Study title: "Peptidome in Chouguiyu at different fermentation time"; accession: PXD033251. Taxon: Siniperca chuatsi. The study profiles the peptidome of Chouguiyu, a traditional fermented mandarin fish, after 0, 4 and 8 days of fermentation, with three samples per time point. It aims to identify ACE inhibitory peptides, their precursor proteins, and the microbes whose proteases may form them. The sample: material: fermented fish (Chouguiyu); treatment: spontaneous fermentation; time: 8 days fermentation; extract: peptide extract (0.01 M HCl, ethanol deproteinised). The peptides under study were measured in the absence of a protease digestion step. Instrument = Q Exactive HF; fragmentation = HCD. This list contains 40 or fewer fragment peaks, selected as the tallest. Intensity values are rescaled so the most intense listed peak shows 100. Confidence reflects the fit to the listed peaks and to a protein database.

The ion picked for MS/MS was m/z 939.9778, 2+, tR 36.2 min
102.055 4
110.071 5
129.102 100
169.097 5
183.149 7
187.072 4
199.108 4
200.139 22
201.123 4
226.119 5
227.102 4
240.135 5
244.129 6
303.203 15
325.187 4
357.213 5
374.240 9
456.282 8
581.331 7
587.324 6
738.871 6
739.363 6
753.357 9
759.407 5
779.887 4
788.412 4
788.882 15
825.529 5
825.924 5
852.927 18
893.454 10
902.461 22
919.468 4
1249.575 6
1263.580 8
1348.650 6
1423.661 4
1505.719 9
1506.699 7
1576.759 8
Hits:
1) IDKVDEERYDLEAKVG (confidence 99%)
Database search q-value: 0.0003
Source protein: Troponin I (B9VJM2)
Residues: 68-83
Precursor neutral mass: 1877.941 Da
Residues the ladder does not order: I1-D2, D5-D10, L11-E12
Peak labels: 303.203 = y3 +KVG | 374.240 = y4 +A | 1423.661 = y12 | 825.924 = y14^2+ +KV | 357.213 = b3 +IDK | 456.282 = b4 +V | 1263.580 = b10 | 1505.719 = b12 +LE | 753.357 = b12^2+ | 1576.759 = b13 +A | 788.882 = b13^2+ | 852.927 = b14^2+ +K | 902.461 = b15^2+ +V | 779.887 = b13-18^2+ | 893.454 = b15-18^2+ | 201.123 = a2 | 102.055 = E immonium